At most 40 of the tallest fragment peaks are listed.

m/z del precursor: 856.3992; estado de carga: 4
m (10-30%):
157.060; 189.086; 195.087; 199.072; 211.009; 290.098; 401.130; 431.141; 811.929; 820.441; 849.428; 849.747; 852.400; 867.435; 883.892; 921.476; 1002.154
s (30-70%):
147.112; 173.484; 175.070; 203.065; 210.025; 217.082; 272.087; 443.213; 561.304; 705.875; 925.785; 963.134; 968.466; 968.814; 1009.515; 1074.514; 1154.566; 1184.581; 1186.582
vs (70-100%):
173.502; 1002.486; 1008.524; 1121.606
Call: SDSETQTENSDREFSSPFSAVISTSEKDTIK (probable, 90%)
PTMs: none
Precursor mass error: +0.9 ppm
Share of listed intensity explained: 44%
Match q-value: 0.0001
Protein: Inositol polyphosphate 1-phosphatase (Inpp1, P49442)
Species: Mus musculus
Neutral mass: 3421.568 Da
Annotation: 147.112 -> y1, 820.441 -> y7, 921.476 -> y8, 1008.524 -> y9, 1121.606 -> y10, 561.304 -> y10++, 811.929 -> y15++, 925.785 -> y25+++, 968.466 -> y26+++, 1002.154 -> y27+++, 203.065 -> b2, 290.098 -> b3, 272.087 -> b3-H2O, 401.130 -> b4-H2O, 175.070 -> a2, 1002.486 -> y27+++ iso1

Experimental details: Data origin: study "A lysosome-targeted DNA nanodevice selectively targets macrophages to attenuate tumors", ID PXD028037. Organism of origin: Mus musculus. The proteins were cleaved with trypsin. The measurements used Orbitrap Fusion Lumos as the mass spectrometer and HCD for fragmentation.